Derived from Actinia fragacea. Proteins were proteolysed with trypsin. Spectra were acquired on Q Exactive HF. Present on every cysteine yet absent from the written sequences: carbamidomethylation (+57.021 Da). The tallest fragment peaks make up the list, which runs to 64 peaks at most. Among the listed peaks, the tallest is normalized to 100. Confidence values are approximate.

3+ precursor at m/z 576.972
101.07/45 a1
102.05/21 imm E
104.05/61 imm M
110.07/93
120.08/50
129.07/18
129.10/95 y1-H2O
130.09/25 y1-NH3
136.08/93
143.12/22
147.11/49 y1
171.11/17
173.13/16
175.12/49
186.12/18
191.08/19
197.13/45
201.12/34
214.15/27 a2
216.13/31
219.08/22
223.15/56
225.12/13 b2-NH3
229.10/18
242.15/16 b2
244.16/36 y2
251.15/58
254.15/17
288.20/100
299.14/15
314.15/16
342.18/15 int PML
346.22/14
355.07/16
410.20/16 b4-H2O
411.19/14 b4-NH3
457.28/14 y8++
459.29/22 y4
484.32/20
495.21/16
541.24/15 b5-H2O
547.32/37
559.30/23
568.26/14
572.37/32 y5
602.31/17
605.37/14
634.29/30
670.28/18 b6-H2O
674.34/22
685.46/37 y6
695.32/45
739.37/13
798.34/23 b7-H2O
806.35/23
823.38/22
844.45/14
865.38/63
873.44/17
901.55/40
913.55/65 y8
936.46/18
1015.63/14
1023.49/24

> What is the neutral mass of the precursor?
Neutral mass = 3 × (m/z − 1.00728) = 1727.894 Da.

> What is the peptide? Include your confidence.
QIADMEQPMLISKPK, probability 99%